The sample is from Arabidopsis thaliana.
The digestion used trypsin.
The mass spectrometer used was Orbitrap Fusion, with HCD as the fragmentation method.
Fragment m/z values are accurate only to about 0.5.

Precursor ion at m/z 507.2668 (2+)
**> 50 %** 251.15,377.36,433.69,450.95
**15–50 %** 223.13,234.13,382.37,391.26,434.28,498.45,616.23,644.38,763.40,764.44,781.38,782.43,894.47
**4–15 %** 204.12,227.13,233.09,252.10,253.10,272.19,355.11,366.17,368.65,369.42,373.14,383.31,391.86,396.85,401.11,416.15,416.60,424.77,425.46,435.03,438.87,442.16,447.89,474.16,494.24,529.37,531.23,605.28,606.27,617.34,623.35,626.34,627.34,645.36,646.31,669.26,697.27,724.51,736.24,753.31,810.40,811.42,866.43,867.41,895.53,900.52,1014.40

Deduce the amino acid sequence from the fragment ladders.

Precursor: m/z 507.2668; charge: 2+; neutral mass: 1012.519 Da.

y series from the C-terminal end, starting value H2O + H+ (19.018):
y? 391.26: +372.24 = possibly W + W
y? 763.40: +372.14 = possibly W + W
y? 900.52: +137.12 = H
Gap between the last y ion and the whole peptide (MH+): 113.01 = L/I

b ions read from the N-terminal end; the starting point is a proton (1.007):
b2 251.15: +250.14 = a mass that would fit C + F, or C + M(+15.99), or H + L/I, or S + Y
b3 366.17: +115.02 = D
b4 494.24: +128.07 = K/Q
b5 623.35: +129.11 = E
b6 724.51: +101.16 = T
b7 781.38: +56.87 = G
b8 894.47: +113.09 = L/I
MH+ minus water minus the last b ion: 101.05 = T

The peptide comes out as LHDKETGIT, calculated mass 1012.519 Da. Telling L from I or K from Q takes more than these masses.

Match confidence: confident
Fragment annotation: 223.13 a2, 251.15 b2, 272.19 y3-H2O, 366.17 b3, 382.37 y7^2 or b7-H2O^2, 391.26 y4, 447.89 b8^2, 450.95 y8^2, 494.24 b4, 498.45 prec-H2O^2, 605.28 b5-H2O, 623.35 b5, 724.51 b6, 763.40 y7, 764.44 y7+i, 781.38 b7, 782.43 b7+i, 866.43 a8, 894.47 b8, 895.53 b8+i, 900.52 y8